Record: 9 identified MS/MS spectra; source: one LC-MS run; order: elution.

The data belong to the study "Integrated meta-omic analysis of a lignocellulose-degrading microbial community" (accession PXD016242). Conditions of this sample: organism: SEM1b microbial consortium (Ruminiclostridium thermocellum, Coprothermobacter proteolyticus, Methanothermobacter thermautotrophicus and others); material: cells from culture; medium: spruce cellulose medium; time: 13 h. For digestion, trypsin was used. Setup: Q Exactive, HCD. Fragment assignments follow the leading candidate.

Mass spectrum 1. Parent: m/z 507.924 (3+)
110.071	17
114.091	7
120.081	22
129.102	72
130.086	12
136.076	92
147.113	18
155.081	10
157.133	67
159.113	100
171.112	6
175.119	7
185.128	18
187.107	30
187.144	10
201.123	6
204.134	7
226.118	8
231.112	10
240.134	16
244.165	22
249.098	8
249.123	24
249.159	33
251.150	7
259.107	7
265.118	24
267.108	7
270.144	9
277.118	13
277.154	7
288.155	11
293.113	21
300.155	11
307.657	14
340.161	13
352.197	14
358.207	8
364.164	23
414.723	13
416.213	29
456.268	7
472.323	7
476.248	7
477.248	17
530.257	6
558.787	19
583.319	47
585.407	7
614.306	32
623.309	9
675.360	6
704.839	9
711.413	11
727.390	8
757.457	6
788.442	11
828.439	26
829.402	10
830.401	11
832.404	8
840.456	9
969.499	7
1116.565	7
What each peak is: y1+ (147.113); y2+ (244.165); y3+ (358.207); y5+ (583.319); y6+ (711.413); y7+ (840.456); y8+ (969.499); y9+ (1116.565); y9++ (558.787); y10++ (623.309); y11++ (704.839); b2+ (277.154); y1-H2O+ (129.102); y1-NH3+ (130.086); y8-H2O++ (476.248); y10-H2O++ (614.306); a2+ (249.159); int(PQN) (340.161); immonium F (120.081); immonium Y (136.076)
Best match: IYEFEEKPQNPK (secure)
Organism: Acetivibrio thermocellus
Another precursor seems to contribute: SVTLHIC(+57.02)GK (2+), giving b2+ (187.107); y2+ (204.134); b3+ (288.155); y3+ (364.164); y4+ (477.248); y6+ (727.390); y7+ (828.439)

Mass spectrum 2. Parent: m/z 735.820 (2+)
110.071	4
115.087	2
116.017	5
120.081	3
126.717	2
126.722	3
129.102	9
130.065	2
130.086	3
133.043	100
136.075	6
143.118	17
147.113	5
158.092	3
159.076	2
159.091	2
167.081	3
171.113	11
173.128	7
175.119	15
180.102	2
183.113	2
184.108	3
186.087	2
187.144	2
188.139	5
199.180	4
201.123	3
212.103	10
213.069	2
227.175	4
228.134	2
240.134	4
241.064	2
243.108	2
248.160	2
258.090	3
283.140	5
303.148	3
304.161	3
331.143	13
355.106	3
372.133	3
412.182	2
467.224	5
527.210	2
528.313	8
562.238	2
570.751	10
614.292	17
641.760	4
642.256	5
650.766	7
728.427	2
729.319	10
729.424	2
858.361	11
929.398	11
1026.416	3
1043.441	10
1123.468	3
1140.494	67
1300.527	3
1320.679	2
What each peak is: y1+ (175.119); y2+ (304.161); y3+ (467.224); y4+ (614.292); y5+ (729.319); y6+ (858.361); y7+ (929.398); y8+ (1043.441); y9+ (1140.494); y9++ (570.751); y10+ (1300.527); y10++ (650.766); b2+ (171.113); b3+ (331.143); y1-NH3+ (158.092); y8-NH3+ (1026.416); y9-NH3+ (1123.468); y9-NH3++ (562.238); y10-H2O++ (641.760); y10-NH3++ (642.256); a2+ (143.118); a3+ (303.148); int(PN-CO) (184.108); int(NA) (186.087); int(PN) (212.103); int(C(+57.02)P) (258.090); int(PNA) (283.140); int(C(+57.02)PN) (372.133); int(PNAE) (412.182); int(PNAED) (527.210); immonium F (120.081); immonium C(cam) (133.043); immonium Y (136.075)
Best match: GLC(+57.02)PNAEDFYER (secure)
Organism: Acetivibrio thermocellus

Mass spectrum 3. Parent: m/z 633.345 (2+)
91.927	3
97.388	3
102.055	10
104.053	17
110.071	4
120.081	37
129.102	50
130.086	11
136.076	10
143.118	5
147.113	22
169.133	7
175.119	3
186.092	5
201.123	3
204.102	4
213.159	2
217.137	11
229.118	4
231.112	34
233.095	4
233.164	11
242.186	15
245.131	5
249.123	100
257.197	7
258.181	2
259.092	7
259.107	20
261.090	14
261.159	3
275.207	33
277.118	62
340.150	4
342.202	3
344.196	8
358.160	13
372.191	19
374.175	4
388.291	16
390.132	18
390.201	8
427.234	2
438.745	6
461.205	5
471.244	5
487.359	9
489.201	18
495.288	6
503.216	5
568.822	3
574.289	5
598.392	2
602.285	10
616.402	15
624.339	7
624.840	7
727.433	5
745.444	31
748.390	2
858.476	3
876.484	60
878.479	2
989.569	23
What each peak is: y1+ (147.113); y2+ (275.207); y3+ (388.291); y4+ (487.359); y5+ (616.402); y6+ (745.444); y7+ (876.484); y7++ (438.745); y8+ (989.569); y8++ (495.288); y9++ (568.822); b2+ (277.118); b3+ (390.201); y1-H2O+ (129.102); y1-NH3+ (130.086); y2-H2O+ (257.197); y2-NH3+ (258.181); y5-H2O+ (598.392); y6-H2O+ (727.433); y7-H2O+ (858.476); b2-H2O+ (259.107); b3-H2O+ (372.191); a1+ (102.055); a2+ (249.123); prec-H2O++ (624.339); int(EV-CO) (201.123); int(VI) (213.159); int(IM-CO) (217.137); int(EV) (229.118); int(ME-CO) (233.095); int(FI-CO) (233.164); int(IK) (242.186); int(IM) (245.131); int(EE) (259.092); int(ME) (261.090); int(FI) (261.159); int(EEV-H2O) (340.150); int(EVI) (342.202); int(EEV) (358.160); int(IME) (374.175); int(MEE) (390.132); int(EEVI) (471.244); int(MEEV) (489.201); int(IMEE) (503.216); immonium M (104.053); immonium F (120.081); prec-H2O++ isotope (624.840)
Best match: EFIMEEVIKK (secure)
Organism: Coprothermobacter proteolyticus

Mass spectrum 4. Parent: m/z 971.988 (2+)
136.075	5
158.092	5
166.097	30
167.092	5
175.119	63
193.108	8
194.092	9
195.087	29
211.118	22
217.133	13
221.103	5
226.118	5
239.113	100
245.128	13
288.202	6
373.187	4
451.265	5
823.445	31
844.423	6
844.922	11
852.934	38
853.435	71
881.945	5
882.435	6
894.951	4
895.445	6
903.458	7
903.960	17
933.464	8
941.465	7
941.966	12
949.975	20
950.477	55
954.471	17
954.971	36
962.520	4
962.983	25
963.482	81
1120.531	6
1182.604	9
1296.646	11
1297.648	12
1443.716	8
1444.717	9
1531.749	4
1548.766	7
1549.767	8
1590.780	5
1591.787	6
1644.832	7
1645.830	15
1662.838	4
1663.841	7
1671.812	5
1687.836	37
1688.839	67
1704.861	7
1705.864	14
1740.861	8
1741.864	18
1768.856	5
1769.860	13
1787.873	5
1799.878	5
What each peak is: y1+ (175.119); y2+ (288.202); y3+ (451.265); y6+ (823.445); y13+ (1704.861); y13++ (852.934); y14++ (903.458); b2+ (239.113); b9+ (1120.531); b14+ (1768.856); y1-NH3+ (158.092); y7-NH3+ (962.520); y9-NH3+ (1182.604); y10-NH3+ (1296.646); y11-NH3+ (1443.716); y12-NH3+ (1590.780); y13-NH3+ (1687.836); y13-NH3++ (844.423); y14-NH3++ (894.951); b2-H2O+ (221.103); a2+ (211.118); a14+ (1740.861); prec-H2O++ (962.983); prec-NH3++ (963.482); int(PF-CO) (217.133); int(PQ) (226.118); int(PF) (245.128); int(PQF) (373.187); immonium Y (136.075); y13-NH3++ isotope (844.922); y13++ isotope (853.435); y14-NH3++ isotope (895.445); y10-NH3+ isotope (1297.648); y11-NH3+ isotope (1444.717); y12-NH3+ isotope (1591.787); y13-NH3+ isotope (1688.839)
Best match: HTPFFNGYRPQFYIR (probable)
Organism: Coprothermobacter proteolyticus

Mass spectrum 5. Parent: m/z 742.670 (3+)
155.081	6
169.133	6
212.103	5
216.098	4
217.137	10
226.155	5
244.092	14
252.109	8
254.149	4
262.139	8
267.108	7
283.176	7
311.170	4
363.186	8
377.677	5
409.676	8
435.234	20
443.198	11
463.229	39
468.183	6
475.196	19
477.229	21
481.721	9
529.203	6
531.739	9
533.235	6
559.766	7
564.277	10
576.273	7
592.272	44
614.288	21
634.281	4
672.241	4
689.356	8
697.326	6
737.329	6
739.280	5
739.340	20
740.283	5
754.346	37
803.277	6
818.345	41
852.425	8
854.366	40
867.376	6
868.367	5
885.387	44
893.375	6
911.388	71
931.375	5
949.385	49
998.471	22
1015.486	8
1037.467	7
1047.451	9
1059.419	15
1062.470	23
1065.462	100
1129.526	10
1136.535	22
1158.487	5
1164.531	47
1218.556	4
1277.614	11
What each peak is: y2+ (262.139); y3+ (363.186); y4+ (477.229); y5+ (614.288); y7+ (818.345); y7++ (409.676); y8+ (949.385); y8++ (475.196); y9+ (1062.470); y9++ (531.739); y11+ (1218.556); y17+++ (634.281); b4+ (463.229); b5+ (592.272); b6+ (739.340); b7+ (854.366); b8+ (911.388); b10+ (1065.462); b10++ (533.235); b11+ (1164.531); b12+ (1277.614); y6-CH4SO+ (697.326); y7-CH4SO+ (754.346); y7-CH4SO++ (377.677); y8-CH4SO+ (885.387); y8-H2O+ (931.375); y8-CH4SO++ (443.198); y9-CH4SO+ (998.471); b8-H2O+ (893.375); b10-H2O+ (1047.451); a4+ (435.234); a5+ (564.277); a10+ (1037.467); a11+ (1136.535); int(GP) (155.081); int(GPG) (212.103); int(NT) (216.098); int(HN) (252.109); int(PGV) (254.149); int(HE) (267.108); int(GPGV) (311.170); int(HNTD) (468.183); int(HEFD) (529.203)
Best match: (-17.03)-QTIHEFDGPGVIMGM(+15.99)HNTDK (secure)
Organism: Acetivibrio thermocellus

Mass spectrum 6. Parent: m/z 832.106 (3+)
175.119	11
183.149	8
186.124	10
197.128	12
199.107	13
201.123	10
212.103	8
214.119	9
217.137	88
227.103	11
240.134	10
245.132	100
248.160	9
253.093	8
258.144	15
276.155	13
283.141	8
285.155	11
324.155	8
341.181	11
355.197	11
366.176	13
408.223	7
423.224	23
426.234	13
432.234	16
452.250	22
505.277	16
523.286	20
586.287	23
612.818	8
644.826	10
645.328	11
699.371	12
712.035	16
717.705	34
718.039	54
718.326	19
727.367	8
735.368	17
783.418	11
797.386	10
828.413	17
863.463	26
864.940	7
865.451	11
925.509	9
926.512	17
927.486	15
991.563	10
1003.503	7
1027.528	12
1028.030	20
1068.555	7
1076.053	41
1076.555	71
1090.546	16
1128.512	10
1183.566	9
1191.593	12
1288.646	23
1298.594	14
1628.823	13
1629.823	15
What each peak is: y2+ (276.155); y3+ (423.224); y4+ (586.287); y5+ (699.371); y6+ (828.413); y7+ (927.486); y8+ (1090.546); y9+ (1191.593); y10+ (1288.646); y10++ (644.826); y13+ (1628.823); y17++ (1027.528); y18++ (1076.053); y18+++ (717.705); b2+ (245.132); y2-H2O+ (258.144); y5-H2O++ (341.181); b18-NH3++ (1028.030); a2+ (217.137); int(VP) (197.128); int(PT) (199.107); int(PE) (227.103); int(PPE) (324.155); int(PEK) (355.197); int(PEKA) (426.234); int(PPEK) (452.250); int(PPEKA) (523.286); y10++ isotope (645.328); y18+++ isotope (718.039); y18++ isotope (1076.555); y13+ isotope (1629.823)
Best match: LMVPPEKAPDKPTYVEIYFEK (secure)
Organism: Acetivibrio thermocellus

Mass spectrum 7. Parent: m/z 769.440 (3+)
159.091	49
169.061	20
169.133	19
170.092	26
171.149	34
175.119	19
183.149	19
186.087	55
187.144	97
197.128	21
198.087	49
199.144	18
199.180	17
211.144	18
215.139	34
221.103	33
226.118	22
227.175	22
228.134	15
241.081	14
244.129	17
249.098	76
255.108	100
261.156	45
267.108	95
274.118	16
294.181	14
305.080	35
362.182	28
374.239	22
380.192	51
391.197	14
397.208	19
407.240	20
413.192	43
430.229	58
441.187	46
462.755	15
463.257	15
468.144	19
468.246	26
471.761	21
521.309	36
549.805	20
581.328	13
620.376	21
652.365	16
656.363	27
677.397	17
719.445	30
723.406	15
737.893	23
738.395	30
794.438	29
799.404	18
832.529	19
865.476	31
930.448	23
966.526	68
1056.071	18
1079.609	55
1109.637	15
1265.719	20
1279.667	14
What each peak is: y2+ (261.156); y3+ (374.239); y4+ (521.309); y5+ (620.376); y6+ (719.445); y7+ (832.529); y9+ (1109.637); y11+ (1265.719); b2+ (267.108); b3+ (380.192); b6+ (677.397); b8++ (471.761); b10++ (549.805); b12++ (656.363); b13++ (737.893); b14++ (794.438); y2-NH3+ (244.129); b2-H2O+ (249.098); b3-H2O+ (362.182); b8-H2O++ (462.755); int(NYI) (391.197); b8-H2O++ isotope (463.257); b13++ isotope (738.395)
Best match: EHILLAHQVGVNYIVVFLNK (secure)
Organism: Thermoclostridium stercorarium

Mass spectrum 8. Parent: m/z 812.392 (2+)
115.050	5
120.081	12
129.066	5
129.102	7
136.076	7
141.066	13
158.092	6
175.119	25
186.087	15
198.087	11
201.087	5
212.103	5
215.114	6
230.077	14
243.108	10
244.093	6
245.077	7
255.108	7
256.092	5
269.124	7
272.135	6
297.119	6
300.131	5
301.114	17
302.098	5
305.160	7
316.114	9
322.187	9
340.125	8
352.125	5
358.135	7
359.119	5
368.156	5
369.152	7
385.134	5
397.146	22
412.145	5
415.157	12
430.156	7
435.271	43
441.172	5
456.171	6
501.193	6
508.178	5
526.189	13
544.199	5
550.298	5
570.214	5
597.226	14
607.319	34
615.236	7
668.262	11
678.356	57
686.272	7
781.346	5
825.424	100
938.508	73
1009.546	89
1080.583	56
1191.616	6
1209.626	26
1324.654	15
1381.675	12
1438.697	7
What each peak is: y1+ (175.119); y2+ (322.187); y3+ (435.271); y4+ (550.298); y5+ (607.319); y6+ (678.356); y7+ (825.424); y8+ (938.508); y9+ (1009.546); y10+ (1080.583); y11+ (1209.626); y12+ (1324.654); y13+ (1381.675); y14+ (1438.697); b2+ (115.050); b3+ (186.087); b4+ (243.108); b5+ (300.131); b6+ (415.157); b7+ (544.199); b8+ (615.236); b9+ (686.272); y2-NH3+ (305.160); y11-H2O+ (1191.616); b6-H2O+ (397.146); b7-H2O+ (526.189); b8-H2O+ (597.226); b9-H2O+ (668.262); b10-H2O+ (781.346); a3+ (158.092); a4+ (215.114); a5+ (272.135); int(GA) (129.066); int(EA) (201.087); int(GGD) (230.077); int(AGD) (244.093); int(DE) (245.077); int(AGGD) (301.114); int(GDE) (302.098); int(DEA) (316.114); int(GGDE) (359.119); immonium F (120.081)
Best match: GGAGGDEAALFAGDLFR (secure)
Organism: Acetivibrio thermocellus

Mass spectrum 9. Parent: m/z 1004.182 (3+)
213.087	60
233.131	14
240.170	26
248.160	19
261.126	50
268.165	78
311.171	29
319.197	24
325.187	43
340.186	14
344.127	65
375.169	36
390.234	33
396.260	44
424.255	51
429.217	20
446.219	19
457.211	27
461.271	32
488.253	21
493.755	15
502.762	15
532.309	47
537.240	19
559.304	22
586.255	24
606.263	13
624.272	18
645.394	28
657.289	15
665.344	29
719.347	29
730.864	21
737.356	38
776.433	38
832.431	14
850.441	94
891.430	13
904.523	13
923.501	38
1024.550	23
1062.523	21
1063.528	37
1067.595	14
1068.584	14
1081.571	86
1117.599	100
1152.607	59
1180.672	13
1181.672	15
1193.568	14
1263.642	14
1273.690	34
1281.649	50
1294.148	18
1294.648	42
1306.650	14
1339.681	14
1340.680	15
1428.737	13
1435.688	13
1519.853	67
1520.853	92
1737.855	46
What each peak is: y2+ (248.160); y3+ (319.197); y4+ (390.234); y5+ (461.271); y6+ (532.309); y7+ (645.394); y8+ (776.433); y9+ (923.501); y10+ (1024.550); y11+ (1081.571); y12+ (1152.607); y13+ (1281.649); y17+ (1737.855); y26++ (1294.148); b4+ (311.171); b5+ (424.255); b14+ (1273.690); y13-H2O+ (1263.642); a5+ (396.260); int(PGL) (268.165); int(GLPG) (325.187); int(PDM) (344.127); int(IPDM) (457.211); int(PGGTSH) (537.240); int(PDMIE) (586.255); int(PDMIEA) (657.289); y26++ isotope (1294.648)
Best match: GVPGLPGGTSHSIIPDMIEAGTFMIAAAATK (secure)
Organism: Acetivibrio thermocellus
Another precursor seems to contribute: M(+15.99)LNLPLELYTPIFAISR (2+), giving b2+ (261.126); b3+ (375.169); b4+ (488.253); y8+ (904.523); y10+ (1180.672); y13+ (1519.853)